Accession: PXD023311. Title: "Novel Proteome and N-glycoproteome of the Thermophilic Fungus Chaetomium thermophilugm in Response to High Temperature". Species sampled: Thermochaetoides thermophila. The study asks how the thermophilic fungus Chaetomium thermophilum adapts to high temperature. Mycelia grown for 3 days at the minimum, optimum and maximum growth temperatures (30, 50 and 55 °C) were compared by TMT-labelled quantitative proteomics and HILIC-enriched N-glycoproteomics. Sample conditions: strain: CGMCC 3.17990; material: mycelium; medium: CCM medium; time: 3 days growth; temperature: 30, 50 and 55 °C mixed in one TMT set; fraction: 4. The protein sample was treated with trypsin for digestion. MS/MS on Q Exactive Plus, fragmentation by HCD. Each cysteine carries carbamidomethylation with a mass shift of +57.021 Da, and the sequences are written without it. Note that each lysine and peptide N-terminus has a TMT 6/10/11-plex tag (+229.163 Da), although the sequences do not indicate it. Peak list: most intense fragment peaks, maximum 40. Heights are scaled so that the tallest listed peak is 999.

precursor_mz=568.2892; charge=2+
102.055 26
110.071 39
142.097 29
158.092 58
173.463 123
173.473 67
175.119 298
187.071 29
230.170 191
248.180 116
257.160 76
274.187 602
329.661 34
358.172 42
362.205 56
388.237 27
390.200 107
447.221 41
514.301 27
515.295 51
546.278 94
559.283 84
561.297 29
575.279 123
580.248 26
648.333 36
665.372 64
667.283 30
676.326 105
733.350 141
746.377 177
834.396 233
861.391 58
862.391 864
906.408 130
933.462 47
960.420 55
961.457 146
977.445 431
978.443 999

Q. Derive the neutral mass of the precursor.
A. The calculation (m/z − 1.00728) × 2 returns 1134.564 Da.

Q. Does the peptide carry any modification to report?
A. Negative.

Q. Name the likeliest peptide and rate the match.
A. CGQTGEVR, high

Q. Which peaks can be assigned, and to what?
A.
102.055 immonium E
158.092 y(1)-17
175.119 y(1)
187.071 int GE
230.170 intact tag
257.160 y(2)-17
274.187 y(2)
362.205 a(1)
390.200 b(1)
447.221 b(2)
559.283 parent-18(2+)
561.297 y(5)
575.279 b(3)
648.333 a(4)
676.326 b(4)
733.350 b(5)
746.377 y(7)
834.396 a(6)
862.391 b(6)
933.462 a(7)
961.457 b(7)

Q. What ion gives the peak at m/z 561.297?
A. m/z 561.297 = y(5); the last 5 residues (TGEVR), charge 1+.